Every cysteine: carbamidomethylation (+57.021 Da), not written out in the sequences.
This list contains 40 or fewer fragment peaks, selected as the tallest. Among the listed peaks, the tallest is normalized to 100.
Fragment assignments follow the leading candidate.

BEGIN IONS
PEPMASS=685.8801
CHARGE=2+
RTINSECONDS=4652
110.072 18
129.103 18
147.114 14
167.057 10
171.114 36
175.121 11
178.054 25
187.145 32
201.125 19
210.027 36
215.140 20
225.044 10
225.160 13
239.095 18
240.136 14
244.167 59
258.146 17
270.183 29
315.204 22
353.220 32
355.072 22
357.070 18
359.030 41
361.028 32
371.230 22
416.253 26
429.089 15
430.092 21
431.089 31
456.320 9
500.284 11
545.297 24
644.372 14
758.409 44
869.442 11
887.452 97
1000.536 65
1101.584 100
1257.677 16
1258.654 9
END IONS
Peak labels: 147.114 y1 | 244.167 y2 | 315.204 y3 | 416.253 y4 | 545.297 y5 | 758.409 y7 | 887.452 y8 | 1000.536 y9 | 1101.584 y10 | 1257.677 y12 | 171.114 b2 | 270.183 b3 | 371.230 b4 | 129.103 y1-H2O | 869.442 y8-H2O | 353.220 b4-H2O | 187.145 TL-CO internal | 201.125 VT internal | 215.140 TL internal | 240.136 GVT-H2O internal | 258.146 GVT internal
Match: LGVTLENVETAPK
How sure: 0.99
Modified residues: none
Calculated monoisotopic mass: 1369.7453 Da
Error: +0.3 ppm
Share of listed intensity explained: 66%
Neutral mass: 1369.746 Da
Residues the ladder does not order: N7-V8

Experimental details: Cleavage enzyme: trypsin. Mass spectrometer: Q Exactive.